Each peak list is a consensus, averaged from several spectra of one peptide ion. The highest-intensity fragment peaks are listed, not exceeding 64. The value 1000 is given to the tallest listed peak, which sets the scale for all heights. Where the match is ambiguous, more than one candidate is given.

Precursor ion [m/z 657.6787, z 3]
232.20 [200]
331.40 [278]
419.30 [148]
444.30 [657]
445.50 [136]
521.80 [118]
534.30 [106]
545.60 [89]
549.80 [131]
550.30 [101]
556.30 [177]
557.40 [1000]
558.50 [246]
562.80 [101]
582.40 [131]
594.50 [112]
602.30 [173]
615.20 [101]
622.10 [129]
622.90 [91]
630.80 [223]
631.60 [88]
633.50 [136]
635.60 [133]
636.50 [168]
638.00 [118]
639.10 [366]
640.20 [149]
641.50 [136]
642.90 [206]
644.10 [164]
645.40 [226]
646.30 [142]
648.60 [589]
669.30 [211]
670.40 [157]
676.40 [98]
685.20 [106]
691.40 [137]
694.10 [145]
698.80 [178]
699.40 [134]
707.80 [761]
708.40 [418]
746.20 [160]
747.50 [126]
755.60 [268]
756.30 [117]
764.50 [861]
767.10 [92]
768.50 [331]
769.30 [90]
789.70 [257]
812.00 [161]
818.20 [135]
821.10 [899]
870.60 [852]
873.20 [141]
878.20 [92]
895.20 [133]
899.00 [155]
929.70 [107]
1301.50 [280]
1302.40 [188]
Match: TPEEVIVNC(+57.02)GSDIIIVGR
Assignment confidence: 99%
Modifications: carbamidomethylation on C9
Elemental formula: C84H143N23O29S
Explained intensity: 55%
Bonds covered: 12 of 17
From protein: Orotidine 5'-phosphate decarboxylase (ura4, P14965)
Organism: Schizosaccharomyces pombe
Residues whose order the peaks leave open: T1-V5, S11-D12
Fragment ions:
232.20 [200] y2
331.40 [278] y3
419.30 [148] ?
444.30 [657] y4
445.50 [136] ?
521.80 [118] b9++
534.30 [106] ?
545.60 [89] y10++
549.80 [131] ?
550.30 [101] b10++
556.30 [177] b5
557.40 [1000] y5
558.50 [246] y5 isotope
562.80 [101] ?
582.40 [131] ?
594.50 [112] ?
602.30 [173] y11++
615.20 [101] ?
622.10 [129] ?
622.90 [91] ?
630.80 [223] ?
631.60 [88] ?
633.50 [136] ?
635.60 [133] ?
636.50 [168] ?
638.00 [118] ?
639.10 [366] ?
640.20 [149] ?
641.50 [136] ?
642.90 [206] ?
644.10 [164] ?
645.40 [226] ?
646.30 [142] ?
648.60 [589] ?
669.30 [211] b6
670.40 [157] ?
676.40 [98] ?
685.20 [106] ?
691.40 [137] ?
694.10 [145] ?
698.80 [178] ?
699.40 [134] ?
707.80 [761] b13++
708.40 [418] ?
746.20 [160] ?
747.50 [126] ?
755.60 [268] b14-H2O++
756.30 [117] ?
764.50 [861] b14++
767.10 [92] ?
768.50 [331] b7
769.30 [90] ?
789.70 [257] ?
812.00 [161] b15-H2O++
818.20 [135] ?
821.10 [899] b15++
870.60 [852] b16++
873.20 [141] ?
878.20 [92] ?
895.20 [133] ?
899.00 [155] b17++
929.70 [107] y9
1301.50 [280] b12
1302.40 [188] b12 isotope

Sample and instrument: Sample source (organism): Schizosaccharomyces pombe. MS2 fragmentation method: CID. Fragment masses are of low resolution, good to about 0.5 m/z.